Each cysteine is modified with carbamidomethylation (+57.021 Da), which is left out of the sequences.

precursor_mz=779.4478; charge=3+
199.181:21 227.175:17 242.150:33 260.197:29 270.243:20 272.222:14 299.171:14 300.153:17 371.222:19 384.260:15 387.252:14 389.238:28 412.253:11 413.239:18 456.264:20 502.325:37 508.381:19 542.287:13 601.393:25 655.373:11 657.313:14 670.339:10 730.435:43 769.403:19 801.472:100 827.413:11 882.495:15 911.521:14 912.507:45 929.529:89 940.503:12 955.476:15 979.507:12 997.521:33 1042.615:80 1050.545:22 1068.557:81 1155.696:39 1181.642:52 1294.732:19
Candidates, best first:
#1 AGIGIDELLDAILLQAEVLELK [0.99]
Mods: none
Calculated mass: 2335.3250 Da
Precursor error: -1.5 ppm
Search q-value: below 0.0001
Protein's organism: Photorhabdus laumondii
Observed mass: 2335.322 Da
Explained peaks: 199.181 is int. LL-CO | 227.175 is int. LL | 242.150 is b3 | 260.197 is y2 | 299.171 is b4 | 300.153 is int. LDA | 384.260 is a5 | 389.238 is y3 | 412.253 is b5 | 413.239 is int. LLDA | 456.264 is y8-H2O²⁺ | 502.325 is y4 | 601.393 is y5 | 730.435 is y6 | 769.403 is b8 | 801.472 is y7 | 882.495 is b9 | 911.521 is y8-H2O | 912.507 is y8-NH3 | 929.529 is y8 | 979.507 is b10-H2O | 997.521 is b10 | 1042.615 is y9 | 1050.545 is b11-H2O | 1068.557 is b11 | 1155.696 is y10 | 1181.642 is b12 | 1294.732 is b13

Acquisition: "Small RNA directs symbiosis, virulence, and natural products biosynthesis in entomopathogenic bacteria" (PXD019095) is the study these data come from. Sample source (organism): Photorhabdus laumondii. Cleaved with trypsin. Measured on Q Exactive.